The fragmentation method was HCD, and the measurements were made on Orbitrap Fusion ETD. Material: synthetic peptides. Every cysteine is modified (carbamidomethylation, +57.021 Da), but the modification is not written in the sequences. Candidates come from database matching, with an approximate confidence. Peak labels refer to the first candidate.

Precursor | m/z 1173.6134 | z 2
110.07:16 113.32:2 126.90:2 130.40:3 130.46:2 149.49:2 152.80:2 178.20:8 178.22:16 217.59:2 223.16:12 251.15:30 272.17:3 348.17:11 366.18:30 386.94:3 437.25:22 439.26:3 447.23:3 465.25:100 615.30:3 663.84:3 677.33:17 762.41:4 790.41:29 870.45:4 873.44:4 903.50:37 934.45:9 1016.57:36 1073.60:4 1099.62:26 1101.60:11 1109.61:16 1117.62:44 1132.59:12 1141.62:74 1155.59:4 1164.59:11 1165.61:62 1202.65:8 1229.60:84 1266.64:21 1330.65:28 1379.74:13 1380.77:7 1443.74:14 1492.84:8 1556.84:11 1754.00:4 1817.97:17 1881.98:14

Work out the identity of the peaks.
y2 272.17
y8 934.45
y11 1229.60
y12 1330.65
y13 1443.74
y14 1556.84
y17 1881.98
b2 251.15
b3 366.18
b4 465.25
b6 677.33
b7 790.41
b8 903.50
b9 1016.57
b10 1117.62
y8-CH4SO 870.45
y11-CH4SO 1165.61
y12-CH4SO 1266.64
y13-CH4SO 1379.74
y14-CH4SO 1492.84
y17-CH4SO 1817.97
b3-H2O 348.17
b4-H2O 447.23
b10-H2O 1099.62
a2 223.16
a4 437.25
a7 762.41
precursor-CH4SO^2 1141.62
internal-PDII 439.26
immonium H 110.07

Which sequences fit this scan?
HLDVPDIIITPPTPTGM(+15.99)M(+15.99)LPR [very strong]

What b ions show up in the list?
b2, b3, b4, b6, b7, b8, b9 and b10.